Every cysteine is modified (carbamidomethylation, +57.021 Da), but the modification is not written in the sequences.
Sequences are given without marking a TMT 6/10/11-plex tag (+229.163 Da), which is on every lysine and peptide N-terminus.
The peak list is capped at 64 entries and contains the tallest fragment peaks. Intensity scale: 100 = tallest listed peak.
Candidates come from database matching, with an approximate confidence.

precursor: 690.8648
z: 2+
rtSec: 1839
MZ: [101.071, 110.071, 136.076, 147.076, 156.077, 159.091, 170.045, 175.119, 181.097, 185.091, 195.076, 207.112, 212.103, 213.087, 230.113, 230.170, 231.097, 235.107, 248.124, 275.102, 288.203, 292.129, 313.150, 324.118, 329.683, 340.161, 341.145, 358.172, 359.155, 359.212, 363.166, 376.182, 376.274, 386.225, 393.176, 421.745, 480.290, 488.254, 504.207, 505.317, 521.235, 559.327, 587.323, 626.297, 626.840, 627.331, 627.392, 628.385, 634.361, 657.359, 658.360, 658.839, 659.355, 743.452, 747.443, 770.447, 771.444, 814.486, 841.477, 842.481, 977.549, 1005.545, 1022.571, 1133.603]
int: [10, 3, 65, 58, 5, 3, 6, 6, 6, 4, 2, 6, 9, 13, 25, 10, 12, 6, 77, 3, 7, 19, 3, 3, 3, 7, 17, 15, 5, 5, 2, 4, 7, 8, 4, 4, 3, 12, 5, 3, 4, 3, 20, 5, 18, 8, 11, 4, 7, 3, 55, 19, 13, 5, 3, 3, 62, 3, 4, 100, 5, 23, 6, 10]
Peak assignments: 147.076 [y1 +Q]; 248.124 [y2 +T]; 376.182 [y3 +Q]; 359.212 [b1 +E]; 488.254 [b2 +E]; 587.323 [b3 +V]; 658.360 [b4 +A]; 771.444 [b5 +L]; 842.481 [b6 +A]; 1005.545 [b7 +Y]; 1133.603 [b8 +Q]; 230.113 [y2-H2O]; 231.097 [y2-NH3]; 358.172 [y3-H2O]; 359.155 [y3-NH3]; 521.235 [y4-H2O]; 559.327 [a3]; 743.452 [a5]; 814.486 [a6]; 977.549 [a7]; 207.112 [internal AY-CO]; 235.107 [internal AY]; 292.129 [internal YQ]; 363.166 [internal AYQ]; 393.176 [internal YQT]; 101.071 [imm. Q]; 136.076 [imm. Y]; 230.170 [tag ion]
Rank 1: EEVALAYQTQ - very strong
Modifications: only the fixed ones; Theoretical neutral mass: 1379.7136 Da; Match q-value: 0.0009; Precursor neutral mass: 1379.715 Da; Residues the ladder does not order: none

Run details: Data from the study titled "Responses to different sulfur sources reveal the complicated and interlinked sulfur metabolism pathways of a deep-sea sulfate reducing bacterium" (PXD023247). The sample material stems from Oceanidesulfovibrio marinus. Sample details: run type: fraction series; strain: CS1; material: cells. Protease: trypsin. How were the spectra acquired? On Q Exactive Plus, using HCD.